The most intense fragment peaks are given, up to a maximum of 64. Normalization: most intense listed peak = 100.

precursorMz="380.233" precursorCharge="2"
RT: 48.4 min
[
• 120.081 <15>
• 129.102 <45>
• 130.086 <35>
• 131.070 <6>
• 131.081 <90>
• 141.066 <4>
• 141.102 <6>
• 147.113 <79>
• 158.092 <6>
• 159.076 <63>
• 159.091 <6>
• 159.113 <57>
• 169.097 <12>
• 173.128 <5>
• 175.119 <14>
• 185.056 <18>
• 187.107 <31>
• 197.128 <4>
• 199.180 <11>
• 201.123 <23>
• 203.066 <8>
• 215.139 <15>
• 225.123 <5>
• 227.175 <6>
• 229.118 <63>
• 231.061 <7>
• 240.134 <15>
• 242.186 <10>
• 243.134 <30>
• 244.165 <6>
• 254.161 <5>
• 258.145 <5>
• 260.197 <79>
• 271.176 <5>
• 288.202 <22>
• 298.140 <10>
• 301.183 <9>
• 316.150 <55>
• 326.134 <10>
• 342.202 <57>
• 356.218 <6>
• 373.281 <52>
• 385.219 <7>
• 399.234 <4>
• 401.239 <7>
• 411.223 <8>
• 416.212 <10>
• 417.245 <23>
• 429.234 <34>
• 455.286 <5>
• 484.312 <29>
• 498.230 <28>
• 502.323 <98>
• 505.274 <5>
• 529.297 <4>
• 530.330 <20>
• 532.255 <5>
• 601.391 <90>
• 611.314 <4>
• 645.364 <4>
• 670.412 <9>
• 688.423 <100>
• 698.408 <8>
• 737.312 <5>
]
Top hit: ASVELLK (0.99)
Molecular formula: C34H62N8O11
Theoretical neutral mass: 758.4538 Da
Intensity explained: 81%
Bond coverage: 6 of 6
Observed mass: 758.451 Da
Order not fixed by the main ion series: none
Peaks accounted for: 129.102 (y1-H2O); 130.086 (y1-NH3); 131.081 (a2); 141.066 (b2-H2O); 147.113 (y1); 159.076 (b2); 159.113 (int SV-CO); 169.097 (int SV-H2O); 187.107 (int SV); 199.180 (int LL-CO); 201.123 (int VE-CO); 215.139 (int EL-CO); 225.123 (int EL-H2O); 227.175 (int LL); 229.118 (int VE); 240.134 (b3-H2O); 242.186 (y2-H2O); 243.134 (int EL); 258.145 (b3); 260.197 (y2); 298.140 (int SVE-H2O); 316.150 (int SVE); 342.202 (int VEL); 356.218 (int ELL); 373.281 (y3); 429.234 (int SVEL); 455.286 (int VELL); 484.312 (y4-H2O); 502.323 (y4); 601.391 (y5); 670.412 (y6-H2O); 688.423 (y6)

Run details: The sample material stems from Marchantia polymorpha. Proteins were subjected to digestion with trypsin. Run on Orbitrap Exploris 480, fragmented with HCD.